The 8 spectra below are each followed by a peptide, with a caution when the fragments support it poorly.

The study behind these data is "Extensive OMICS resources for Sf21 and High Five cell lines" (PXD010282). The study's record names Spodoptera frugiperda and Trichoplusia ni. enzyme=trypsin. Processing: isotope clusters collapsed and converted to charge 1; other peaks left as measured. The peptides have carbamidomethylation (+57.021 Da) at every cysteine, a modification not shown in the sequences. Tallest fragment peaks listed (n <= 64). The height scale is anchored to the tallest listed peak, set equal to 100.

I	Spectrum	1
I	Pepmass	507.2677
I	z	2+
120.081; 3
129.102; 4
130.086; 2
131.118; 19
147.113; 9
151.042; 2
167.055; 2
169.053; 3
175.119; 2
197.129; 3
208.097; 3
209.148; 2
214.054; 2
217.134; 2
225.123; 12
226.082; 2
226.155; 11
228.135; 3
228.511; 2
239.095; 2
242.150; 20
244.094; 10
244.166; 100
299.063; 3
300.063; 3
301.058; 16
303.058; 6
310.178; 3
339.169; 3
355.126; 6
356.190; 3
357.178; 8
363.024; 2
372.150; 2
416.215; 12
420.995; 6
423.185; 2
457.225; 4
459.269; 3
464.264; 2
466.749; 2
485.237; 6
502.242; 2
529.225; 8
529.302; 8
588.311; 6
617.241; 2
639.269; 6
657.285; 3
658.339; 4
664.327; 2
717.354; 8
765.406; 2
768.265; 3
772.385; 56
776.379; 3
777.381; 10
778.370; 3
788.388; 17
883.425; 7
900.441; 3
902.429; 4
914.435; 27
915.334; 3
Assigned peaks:
mz,ion
147.113,y(1)
244.166,y(2)
416.215,y(4)
529.302,y(5)
658.339,y(6)
772.385,y(7)
900.441,y(8)
242.150,b(2)
356.190,b(3)
485.237,b(4)
129.102,y(1)-H2O
130.086,y(1)-NH3
226.155,y(2)-H2O
883.425,y(8)-NH3
225.123,b(2)-NH3
339.169,b(3)-NH3
226.082,int NE-H2O
244.094,int NE
357.178,int NEL
372.150,int QNE
Shortlist:
* LQNELGDPK - confident

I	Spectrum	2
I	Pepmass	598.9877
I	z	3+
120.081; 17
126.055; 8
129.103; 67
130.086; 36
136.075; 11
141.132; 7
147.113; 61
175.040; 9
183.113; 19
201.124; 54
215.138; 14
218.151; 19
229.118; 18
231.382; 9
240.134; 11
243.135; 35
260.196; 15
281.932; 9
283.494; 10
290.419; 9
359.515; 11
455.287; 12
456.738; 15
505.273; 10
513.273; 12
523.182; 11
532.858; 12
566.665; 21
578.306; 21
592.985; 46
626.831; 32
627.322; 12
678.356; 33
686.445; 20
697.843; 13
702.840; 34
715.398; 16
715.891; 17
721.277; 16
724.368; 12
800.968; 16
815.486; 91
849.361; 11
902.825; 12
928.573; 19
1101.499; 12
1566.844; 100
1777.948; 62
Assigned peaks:
mz,ion
147.113,y(1)
260.196,y(2)
686.445,y(6)
815.486,y(7)
928.573,y(8)
715.398,y(12)^2+
1566.844,y(13)
229.118,b(2)
129.103,y(1)-H2O
130.086,y(1)-NH3
721.277,b(6)-H2O
849.361,b(7)-H2O
702.840,b(12)-H2O^2+
201.124,a(2)
592.985,precursor-H2O^3+
215.138,int LE-CO
243.135,int LE
Shortlist:
* EVHDEEKLELEALLK - confident

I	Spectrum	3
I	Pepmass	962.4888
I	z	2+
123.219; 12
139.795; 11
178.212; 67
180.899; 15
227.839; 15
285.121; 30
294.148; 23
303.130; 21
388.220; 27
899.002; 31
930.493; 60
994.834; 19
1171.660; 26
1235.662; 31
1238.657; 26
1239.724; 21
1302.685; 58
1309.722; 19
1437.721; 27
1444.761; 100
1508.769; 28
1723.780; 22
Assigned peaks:
mz,ion
294.148,y(2)
1235.662,y(10)
1437.721,y(12)
1508.769,y(13)
303.130,b(4)
1302.685,y(11)-CH4SO
1444.761,y(13)-CH4SO
285.121,b(4)-H2O
930.493,precursor-CH4SO^2+
Shortlist:
* SGTGIAAMSVM(ox)RPELIM(ox)K - leaning
* SGTGIAAM(ox)SVMRPELIM(ox)K - doubtful

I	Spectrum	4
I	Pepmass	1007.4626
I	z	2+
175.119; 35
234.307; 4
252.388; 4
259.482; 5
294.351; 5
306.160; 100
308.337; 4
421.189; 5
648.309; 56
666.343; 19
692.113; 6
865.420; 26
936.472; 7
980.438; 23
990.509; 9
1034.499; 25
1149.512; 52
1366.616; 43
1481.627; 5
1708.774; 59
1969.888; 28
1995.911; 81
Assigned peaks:
mz,ion
175.119,y(1)
306.160,y(2)
421.189,y(3)
865.420,y(7)
980.438,y(8)
1366.616,y(12)
1481.627,y(13)
648.309,b(6)
1034.499,b(10)
1149.512,b(11)
1708.774,b(16)
Shortlist:
* RFGTADVATDDLTTEDMR - fairly confident

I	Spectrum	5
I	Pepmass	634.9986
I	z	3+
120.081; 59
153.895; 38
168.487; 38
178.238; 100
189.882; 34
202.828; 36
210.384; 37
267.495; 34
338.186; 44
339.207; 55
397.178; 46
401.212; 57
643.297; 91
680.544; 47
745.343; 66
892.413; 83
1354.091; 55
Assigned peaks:
mz,ion
401.212,y(3)
745.343,y(6)
892.413,y(7)
120.081,immonium F
Shortlist:
* VSVTEALPTIFTNEPER - tentative

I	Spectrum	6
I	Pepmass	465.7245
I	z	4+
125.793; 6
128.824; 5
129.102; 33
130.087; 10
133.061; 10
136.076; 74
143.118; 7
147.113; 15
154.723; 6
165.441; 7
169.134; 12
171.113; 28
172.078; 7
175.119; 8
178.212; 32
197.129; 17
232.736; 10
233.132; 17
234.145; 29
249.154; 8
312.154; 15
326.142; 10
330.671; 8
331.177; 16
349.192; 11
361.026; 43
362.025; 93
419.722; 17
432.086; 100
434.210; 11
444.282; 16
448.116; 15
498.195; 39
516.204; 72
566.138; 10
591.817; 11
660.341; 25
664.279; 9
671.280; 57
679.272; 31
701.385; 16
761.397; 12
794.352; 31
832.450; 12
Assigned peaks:
mz,ion
147.113,y(1)
234.145,y(2)
444.282,y(4)
701.385,y(7)
419.722,y(8)^2+
516.204,b(4)
679.272,b(5)
129.102,y(1)-H2O
130.087,y(1)-NH3
249.154,y(5)-H2O^2+
498.195,b(4)-H2O
664.279,b(11)-H2O^2+
136.076,immonium Y
Shortlist:
* ERDDYTEIHADAPLSK - fairly confident

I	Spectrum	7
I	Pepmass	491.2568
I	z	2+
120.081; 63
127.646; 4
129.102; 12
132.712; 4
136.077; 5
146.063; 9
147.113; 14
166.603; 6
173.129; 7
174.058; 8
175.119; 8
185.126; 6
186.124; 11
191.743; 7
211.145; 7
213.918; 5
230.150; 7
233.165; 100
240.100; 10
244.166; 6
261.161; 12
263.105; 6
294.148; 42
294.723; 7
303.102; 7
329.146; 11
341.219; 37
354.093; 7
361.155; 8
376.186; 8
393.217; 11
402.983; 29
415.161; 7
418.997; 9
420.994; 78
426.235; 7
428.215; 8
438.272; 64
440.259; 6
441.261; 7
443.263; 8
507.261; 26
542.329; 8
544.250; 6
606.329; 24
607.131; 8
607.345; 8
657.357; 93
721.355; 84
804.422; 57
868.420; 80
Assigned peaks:
mz,ion
147.113,y(1)
294.148,y(2)
393.217,y(3)
507.261,y(4)
606.329,y(5)
721.355,y(6)
868.420,y(7)
261.161,b(2)
376.186,b(3)
129.102,y(1)-H2O
230.150,y(2)-CH4SO
443.263,y(4)-CH4SO
542.329,y(5)-CH4SO
657.357,y(6)-CH4SO
804.422,y(7)-CH4SO
233.165,a(2)
329.146,int DVN
361.155,int NVM(ox)
428.215,int DVNV
120.081,immonium F
Shortlist:
* IFDVNVM(ox)K - confident

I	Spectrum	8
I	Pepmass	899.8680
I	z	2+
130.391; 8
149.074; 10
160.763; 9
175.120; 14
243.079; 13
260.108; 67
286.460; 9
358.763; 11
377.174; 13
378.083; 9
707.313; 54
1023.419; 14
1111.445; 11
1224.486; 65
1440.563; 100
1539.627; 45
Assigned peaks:
mz,ion
175.120,y(1)
377.174,y(3)
707.313,y(6)
1023.419,y(9)
1224.486,y(11)
1440.563,y(13)
1539.627,y(14)
260.108,b(2)
243.079,b(2)-NH3
Shortlist:
* MQVSENSSNDGSWSDR - fairly confident